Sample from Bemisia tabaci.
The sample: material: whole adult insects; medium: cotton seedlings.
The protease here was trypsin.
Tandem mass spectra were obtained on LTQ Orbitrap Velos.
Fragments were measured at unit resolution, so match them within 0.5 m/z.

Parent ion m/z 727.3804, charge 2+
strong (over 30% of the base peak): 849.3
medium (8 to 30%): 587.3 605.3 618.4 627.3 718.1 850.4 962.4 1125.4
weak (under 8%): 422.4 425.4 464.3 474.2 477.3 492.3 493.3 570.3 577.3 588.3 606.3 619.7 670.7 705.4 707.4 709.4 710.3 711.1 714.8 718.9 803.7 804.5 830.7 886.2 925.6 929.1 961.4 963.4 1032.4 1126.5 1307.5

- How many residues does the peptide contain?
  It contains 12 residues.

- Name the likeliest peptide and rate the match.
  LSQYLPQMAFQK
Estimated confidence: 99%
Next best: -

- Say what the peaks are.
  849.3 -> y7 | 605.3 -> b5 | 962.4 -> y8 | 850.4 -> y7 isotope | 718.1 -> parent-H2O++ | 1125.4 -> y9 | 587.3 -> b5-H2O | 627.3 -> y10++ | 492.3 -> b4 | 577.3 -> a5 | 474.2 -> b4-H2O | 963.4 -> y8 isotope | 1032.4 -> b9 | 1126.5 -> y9 isotope | 422.4 -> y3 | 670.7 -> y11++ | 464.3 -> a4 | 961.4 -> b8 | 1307.5 -> b11 | 425.4 -> y7++

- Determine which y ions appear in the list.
  y3, y7, y8, y9, y10 and y11.

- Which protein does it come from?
  Uncharacterized protein (BEMITA_LOCUS9385, A0A9P0AFL7), residues 209 to 220 (shared; other genes: 2).

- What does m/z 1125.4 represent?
  m/z 1125.4 is identified as y9, representing the last 9 residues (YLPQMAFQK), charge 1+.